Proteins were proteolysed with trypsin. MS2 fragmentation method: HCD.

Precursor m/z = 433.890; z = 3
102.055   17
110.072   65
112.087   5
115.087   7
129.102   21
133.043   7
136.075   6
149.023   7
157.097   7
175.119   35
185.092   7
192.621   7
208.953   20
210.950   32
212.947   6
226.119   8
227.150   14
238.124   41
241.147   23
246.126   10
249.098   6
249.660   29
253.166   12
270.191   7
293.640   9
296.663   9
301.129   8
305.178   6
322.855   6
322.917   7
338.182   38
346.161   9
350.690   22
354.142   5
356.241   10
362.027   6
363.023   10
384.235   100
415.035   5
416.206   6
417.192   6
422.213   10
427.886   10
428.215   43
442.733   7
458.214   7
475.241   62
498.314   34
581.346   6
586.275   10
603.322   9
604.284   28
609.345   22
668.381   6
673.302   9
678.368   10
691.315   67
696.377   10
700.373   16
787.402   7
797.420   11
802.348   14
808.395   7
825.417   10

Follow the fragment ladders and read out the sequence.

A precursor at m/z 433.890 with charge 3+ means a neutral mass of 1298.648 Da.

Take water plus a proton (19.018) as the start and read the y series from the C-terminus:
y1 175.119: +156.101 = R
y2 338.182: +163.063 = Y
y3 475.241: +137.059 = H
y4 604.284: +129.043 = E
y5 691.315: +87.031 = S
Step from the last y ion to MH+: 608.34 = an unassigned stretch

b fragments, read from the N-terminus, starting with one proton (1.007):
b2 270.191: +269.184 = a gap, perhaps L/I + R
b 384.235: +114.044 = a mass that would fit N, or G + G
b 609.345: +225.110 = a gap, perhaps P + Q
b 696.377: +87.032 = S
b 825.417: +129.040 = E
The whole peptide (MH+ - H2O) lies 456.23 above the last b ion, matching an unassigned stretch

That gives <gap 269.184><gap 114.044><gap 225.110>SEHYR; these steps do not settle the rest.

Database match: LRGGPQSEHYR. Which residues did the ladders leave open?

LR weighs 269.185, for the gap of 269.184.
GG weighs 114.043, for the gap of 114.044.
PQ weighs 225.111, for the gap of 225.110.
Whole peptide: calculated 1298.648 Da, measured 1298.648.

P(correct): 0.99
Peak assignments:
102.055: imm. E
110.072: imm. H
112.087: imm. R-NH3
136.075: imm. Y
175.119: y1
192.621: b4²⁺
226.119: int(PQ)
238.124: y3²⁺
241.147: b5²⁺
253.166: b2-NH3
270.191: b2
293.640: y4-H2O²⁺
296.663: b6-NH3²⁺
301.129: int(HY)
305.178: b6²⁺
338.182: y2
346.161: y5²⁺
354.142: int(SEH)
356.241: a4
384.235: b4
427.886: precursor-H2O³⁺
428.215: precursor-NH3³⁺
458.214: y3-NH3
475.241: y3
586.275: y4-H2O
604.284: y4
609.345: b6
668.381: a7
673.302: y5-H2O
678.368: b7-H2O
691.315: y5
696.377: b7
797.420: a8
802.348: y6-NH3
808.395: b8-NH3
825.417: b8